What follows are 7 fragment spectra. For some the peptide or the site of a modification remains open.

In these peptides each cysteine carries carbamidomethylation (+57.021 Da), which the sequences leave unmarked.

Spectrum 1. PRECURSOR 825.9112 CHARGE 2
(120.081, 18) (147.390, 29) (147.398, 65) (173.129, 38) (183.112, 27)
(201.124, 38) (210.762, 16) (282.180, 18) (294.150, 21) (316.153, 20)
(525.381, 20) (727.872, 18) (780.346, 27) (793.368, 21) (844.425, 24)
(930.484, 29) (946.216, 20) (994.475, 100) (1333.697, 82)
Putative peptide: VTVDELTLELEDM(ox)K
Assignment confidence: 45%
Alternative assignments: VTVDEITLELEDM(ox)K, 45%
Explained peaks for the first candidate: 294.150: y2, 780.346: y6, 994.475: y8, 201.124: b2, 930.484: y8-CH4SO, 183.112: b2-H2O, 282.180: b3-H2O, 173.129: a2, 316.153: TVD internal

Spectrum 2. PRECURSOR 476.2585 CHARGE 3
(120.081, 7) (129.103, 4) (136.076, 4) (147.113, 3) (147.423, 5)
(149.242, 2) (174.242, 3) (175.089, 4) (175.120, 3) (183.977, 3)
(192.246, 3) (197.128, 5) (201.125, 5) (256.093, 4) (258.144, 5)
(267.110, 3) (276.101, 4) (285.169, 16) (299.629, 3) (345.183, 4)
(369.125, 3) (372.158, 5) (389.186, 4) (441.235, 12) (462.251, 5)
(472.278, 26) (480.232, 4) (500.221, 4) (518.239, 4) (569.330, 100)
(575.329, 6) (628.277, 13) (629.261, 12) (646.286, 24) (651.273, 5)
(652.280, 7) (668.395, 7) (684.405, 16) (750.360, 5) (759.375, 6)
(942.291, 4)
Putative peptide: QM(ox)LQELVPPVEK
Assignment confidence: 99%
Modifications: oxidation on M2
Monoisotopic mass: 1425.7538 Da
Precursor mass error: -0.1 ppm
Bonds covered: 7 of 11
Explained peaks: 147.113: y1, 472.278: y4, 569.330: y5, 285.169: y5(2+), 668.395: y6, 276.101: b2, 389.186: b3, 646.286: b5, 759.375: b6, 129.103: y1-H2O, 258.144: y2-H2O, 372.158: b3-NH3, 500.221: b4-NH3, 628.277: b5-H2O, 629.261: b5-NH3, 197.128: VP internal

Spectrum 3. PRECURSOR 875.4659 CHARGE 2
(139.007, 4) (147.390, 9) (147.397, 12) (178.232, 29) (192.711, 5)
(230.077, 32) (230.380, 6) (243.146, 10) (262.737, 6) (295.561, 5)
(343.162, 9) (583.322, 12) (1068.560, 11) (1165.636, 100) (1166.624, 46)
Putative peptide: DNINKPPANLQEGLAR
Assignment confidence: 90%
Modifications: none
Monoisotopic mass: 1748.9169 Da
Precursor mass error: +0.2 ppm
Bonds covered: 3 of 15
Explained peaks: 1165.636: y11, 583.322: y11(2+), 230.077: b2, 343.162: b3, 243.146: NK internal

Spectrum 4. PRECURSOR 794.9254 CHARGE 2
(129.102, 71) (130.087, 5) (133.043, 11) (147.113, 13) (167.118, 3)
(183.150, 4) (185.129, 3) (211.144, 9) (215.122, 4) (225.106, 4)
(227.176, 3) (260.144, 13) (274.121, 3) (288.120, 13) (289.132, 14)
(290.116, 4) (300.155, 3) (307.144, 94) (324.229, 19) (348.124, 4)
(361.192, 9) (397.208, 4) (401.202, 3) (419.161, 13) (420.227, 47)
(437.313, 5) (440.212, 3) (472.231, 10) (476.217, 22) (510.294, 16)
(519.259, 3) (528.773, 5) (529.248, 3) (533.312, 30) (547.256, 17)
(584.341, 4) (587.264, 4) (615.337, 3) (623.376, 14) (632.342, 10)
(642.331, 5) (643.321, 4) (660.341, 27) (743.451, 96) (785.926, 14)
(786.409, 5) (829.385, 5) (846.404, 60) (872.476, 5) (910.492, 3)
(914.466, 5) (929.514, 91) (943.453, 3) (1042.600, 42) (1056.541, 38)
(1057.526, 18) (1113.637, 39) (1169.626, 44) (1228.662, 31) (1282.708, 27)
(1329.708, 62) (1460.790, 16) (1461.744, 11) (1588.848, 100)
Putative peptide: KMTDAIGEPILLCK
Assignment confidence: 99%
Modifications: only the fixed ones
Monoisotopic mass: 1587.8364 Da
Precursor mass error: -0.1 ppm
Bonds covered: 11 of 13
From protein: Asparagine--tRNA ligase, cytoplasmic (LOC113503013, A0A7E5WIQ6)
Explained peaks: 147.113: y1, 307.144: y2, 420.227: y3, 533.312: y4, 743.451: y6, 929.514: y8, 1042.600: y9, 1113.637: y10, 1228.662: y11, 1329.708: y12, 260.144: b2, 361.192: b3, 476.217: b4, 547.256: b5, 660.341: b6, 846.404: b8, 943.453: b9, 472.231: b9(2+), 1056.541: b10, 528.773: b10(2+), 1169.626: b11, 1282.708: b12, 129.102: y1-H2O, 130.087: y1-NH3, 289.132: y2-H2O, 290.116: y2-NH3, 529.248: b5-H2O, 642.331: b6-H2O, 643.321: b6-NH3, 829.385: b8-NH3, 519.259: a5, 632.342: a6, 785.926: p-H2O(2+), 786.409: p-NH3(2+), 1588.848: p, 183.150: PI-CO internal, 185.129: AI internal, 211.144: PI internal, 227.176: IL internal, 274.121: LC internal, 288.120: TDA internal, 300.155: DAI internal, 324.229: PIL internal, 348.124: MTD internal, 397.208: IGEP internal, 401.202: TDAI internal, 419.161: MTDA internal, 437.313: PILL internal, 133.043: immonium C(cam)

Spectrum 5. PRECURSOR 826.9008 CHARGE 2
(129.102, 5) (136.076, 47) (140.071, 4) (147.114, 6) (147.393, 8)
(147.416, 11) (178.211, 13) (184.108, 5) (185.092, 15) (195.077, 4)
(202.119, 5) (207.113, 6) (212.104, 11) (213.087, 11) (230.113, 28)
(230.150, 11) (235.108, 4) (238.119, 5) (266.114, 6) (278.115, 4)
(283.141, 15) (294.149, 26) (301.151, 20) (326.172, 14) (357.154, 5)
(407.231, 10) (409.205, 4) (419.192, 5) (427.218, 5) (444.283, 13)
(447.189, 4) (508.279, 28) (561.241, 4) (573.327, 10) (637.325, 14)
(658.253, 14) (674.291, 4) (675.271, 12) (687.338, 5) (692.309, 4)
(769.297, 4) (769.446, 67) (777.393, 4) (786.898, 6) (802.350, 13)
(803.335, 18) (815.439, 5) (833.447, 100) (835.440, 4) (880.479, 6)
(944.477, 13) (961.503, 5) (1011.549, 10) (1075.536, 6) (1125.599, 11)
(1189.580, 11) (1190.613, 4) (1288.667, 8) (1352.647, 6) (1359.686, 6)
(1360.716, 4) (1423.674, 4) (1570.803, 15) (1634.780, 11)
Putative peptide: QTAYNNQPVETLM(ox)K
Assignment confidence: 99%
Modifications: oxidation on M13
Monoisotopic mass: 1651.7876 Da
Precursor mass error: -0.3 ppm
Bonds covered: 11 of 13
From protein: Bleomycin hydrolase (LOC113502864, A0A7E5WI75)
Explained peaks: 147.114: y1, 294.149: y2, 407.231: y3, 508.279: y4, 637.325: y5, 833.447: y7, 961.503: y8, 1075.536: y9, 1189.580: y10, 1352.647: y11, 1423.674: y12, 230.113: b2, 301.151: b3, 692.309: b6, 129.102: y1-H2O, 230.150: y2-CH4SO, 444.283: y4-CH4SO, 573.327: y5-CH4SO, 769.446: y7-CH4SO, 815.439: y7-H2O, 944.477: y8-NH3, 1011.549: y9-CH4SO, 1359.686: y12-CH4SO, 212.104: b2-H2O, 213.087: b2-NH3, 283.141: b3-H2O, 447.189: b4-NH3, 561.241: b5-NH3, 674.291: b6-H2O, 675.271: b6-NH3, 802.350: b7-H2O, 803.335: b7-NH3, 202.119: a2, 207.113: AY-CO internal, 235.108: AY internal, 278.115: YN internal, 326.172: PVE internal, 357.154: NNQ internal, 427.218: PVET internal, 687.338: PVETLM(ox) internal, 136.076: immonium Y

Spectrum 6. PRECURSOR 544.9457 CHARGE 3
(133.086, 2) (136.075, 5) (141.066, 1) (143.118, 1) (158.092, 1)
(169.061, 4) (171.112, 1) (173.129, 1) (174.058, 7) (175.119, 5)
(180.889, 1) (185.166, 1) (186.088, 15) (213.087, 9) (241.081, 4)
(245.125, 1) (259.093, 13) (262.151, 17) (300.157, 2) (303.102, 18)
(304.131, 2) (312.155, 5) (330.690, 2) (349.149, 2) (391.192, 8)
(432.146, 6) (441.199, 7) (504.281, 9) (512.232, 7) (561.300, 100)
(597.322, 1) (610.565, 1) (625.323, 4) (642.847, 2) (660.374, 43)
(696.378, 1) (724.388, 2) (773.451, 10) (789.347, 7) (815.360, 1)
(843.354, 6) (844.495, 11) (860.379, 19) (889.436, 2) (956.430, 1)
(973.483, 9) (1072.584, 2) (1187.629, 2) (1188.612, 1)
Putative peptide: ANYPDVEALVGLESR
Assignment confidence: 99%
Modifications: none
Monoisotopic mass: 1631.8155 Da
Precursor mass error: -0.1 ppm
Bonds covered: 12 of 14
From protein: Adenine phosphoribosyltransferase (LOC113495849, A0A7E5VQS3)
Explained peaks: 175.119: y1, 262.151: y2, 391.192: y3, 504.281: y4, 561.300: y5, 660.374: y6, 330.690: y6(2+), 773.451: y7, 844.495: y8, 1072.584: y10, 1187.629: y11, 642.847: y12(2+), 724.388: y13(2+), 186.088: b2, 349.149: b3, 789.347: b7, 860.379: b8, 245.125: y2-NH3, 169.061: b2-NH3, 843.354: b8-NH3, 956.430: b9-NH3, 158.092: a2, 143.118: GL-CO internal, 171.112: GL internal, 213.087: PD internal, 300.157: VEA internal, 312.155: PDV internal, 441.199: PDVE internal, 625.323: PDVEAL internal, 136.075: immonium Y

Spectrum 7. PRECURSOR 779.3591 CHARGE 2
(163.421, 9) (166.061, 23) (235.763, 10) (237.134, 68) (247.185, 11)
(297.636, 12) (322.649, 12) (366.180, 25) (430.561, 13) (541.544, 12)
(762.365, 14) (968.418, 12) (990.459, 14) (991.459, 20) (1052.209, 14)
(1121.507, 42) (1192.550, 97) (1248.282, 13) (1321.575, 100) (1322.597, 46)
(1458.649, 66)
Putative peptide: VHEAMQMQVEAER
Assignment confidence: 90%
Modifications: none
Monoisotopic mass: 1556.7075 Da
Precursor mass error: -2.5 ppm
Bonds covered: 5 of 12
Explained peaks: 990.459: y8, 1121.507: y9, 1192.550: y10, 1321.575: y11, 1458.649: y12, 237.134: b2, 366.180: b3

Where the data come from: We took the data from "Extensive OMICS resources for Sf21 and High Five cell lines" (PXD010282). Species listed for the study: Spodoptera frugiperda and Trichoplusia ni. The digestion used trypsin. Fragment m/z values are singly charged equivalents where a charge could be assigned, and as recorded otherwise.